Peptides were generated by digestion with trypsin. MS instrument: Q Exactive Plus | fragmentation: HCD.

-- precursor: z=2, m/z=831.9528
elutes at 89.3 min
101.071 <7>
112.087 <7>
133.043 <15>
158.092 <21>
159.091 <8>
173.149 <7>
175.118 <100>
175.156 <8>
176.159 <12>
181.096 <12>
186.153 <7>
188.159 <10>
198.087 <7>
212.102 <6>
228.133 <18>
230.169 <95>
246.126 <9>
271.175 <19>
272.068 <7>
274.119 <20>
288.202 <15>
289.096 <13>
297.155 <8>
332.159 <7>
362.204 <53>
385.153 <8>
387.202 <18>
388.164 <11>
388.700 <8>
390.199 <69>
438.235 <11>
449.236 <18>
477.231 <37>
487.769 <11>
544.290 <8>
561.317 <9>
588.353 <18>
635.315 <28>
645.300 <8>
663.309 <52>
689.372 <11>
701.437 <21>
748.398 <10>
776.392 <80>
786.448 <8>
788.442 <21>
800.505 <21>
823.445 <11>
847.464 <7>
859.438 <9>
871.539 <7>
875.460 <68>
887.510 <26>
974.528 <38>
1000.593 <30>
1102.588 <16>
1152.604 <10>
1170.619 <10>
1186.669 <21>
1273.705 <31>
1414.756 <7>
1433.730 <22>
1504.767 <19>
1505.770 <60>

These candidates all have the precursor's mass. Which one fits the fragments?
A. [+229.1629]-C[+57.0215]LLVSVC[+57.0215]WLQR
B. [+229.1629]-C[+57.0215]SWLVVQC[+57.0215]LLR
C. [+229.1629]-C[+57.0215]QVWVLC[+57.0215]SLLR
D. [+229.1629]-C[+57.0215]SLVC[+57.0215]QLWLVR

B, [+229.1629]-C[+57.0215]SWLVVQC[+57.0215]LLR. The b and y ion matches total 3 for A, 16 for B, 4 for C and 8 for D.

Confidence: high, 99%
Assigned peaks:
- imm(Q), 101.07
- imm(R-NH3), 112.09
- imm(C(cam)), 133.04
- y1-NH3, 158.09
- imm(W), 159.09
- y1, 175.12
- int(VQ), 228.13
- tag ion, 230.17
- y2-NH3, 271.18
- int(SW), 274.12
- y2, 288.20
- int(QC[+57.0215]), 289.10
- a1, 362.20
- int(SWL), 387.20
- int(VQC[+57.0215]), 388.16
- b1, 390.20
- a2, 449.24
- b2, 477.23
- y4-NH3, 544.29
- y4, 561.32
- a3, 635.32
- b3-H2O, 645.30
- b3, 663.31
- y5, 689.37
- a4, 748.40
- b4, 776.39
- y6, 788.44
- precursor-NH3++, 823.45
- a5, 847.46
- b5, 875.46
- y7, 887.51
- b6, 974.53
- y8, 1000.59
- b7, 1102.59
- y9, 1186.67
- y10, 1273.71